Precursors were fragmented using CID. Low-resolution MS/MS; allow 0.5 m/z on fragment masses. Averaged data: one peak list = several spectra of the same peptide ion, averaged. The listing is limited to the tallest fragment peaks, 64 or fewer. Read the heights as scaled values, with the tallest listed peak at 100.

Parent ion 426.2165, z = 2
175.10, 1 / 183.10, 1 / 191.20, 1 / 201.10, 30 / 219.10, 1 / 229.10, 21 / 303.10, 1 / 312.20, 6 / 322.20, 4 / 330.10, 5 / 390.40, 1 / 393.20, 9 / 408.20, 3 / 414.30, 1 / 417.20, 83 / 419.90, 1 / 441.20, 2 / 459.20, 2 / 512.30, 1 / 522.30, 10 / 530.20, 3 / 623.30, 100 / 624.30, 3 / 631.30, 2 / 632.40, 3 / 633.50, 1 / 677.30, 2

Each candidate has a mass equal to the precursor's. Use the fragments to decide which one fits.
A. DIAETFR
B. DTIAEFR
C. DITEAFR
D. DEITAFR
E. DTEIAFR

DITEAFR, option C.

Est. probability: 0.99
Annotated peaks: 175.10 = y1+ +R; 322.20 = y2+ +F; 393.20 = y3+ +A; 522.30 = y4+ +E; 623.30 = y5+ +T; 229.10 = b2+ +DI; 330.10 = b3+ +T; 459.20 = b4+ +E; 530.20 = b5+ +A; 677.30 = b6+ +F; 441.20 = b4-H2O+; 201.10 = a2+; 417.20 = p-H2O++; 624.30 = y5+ isotope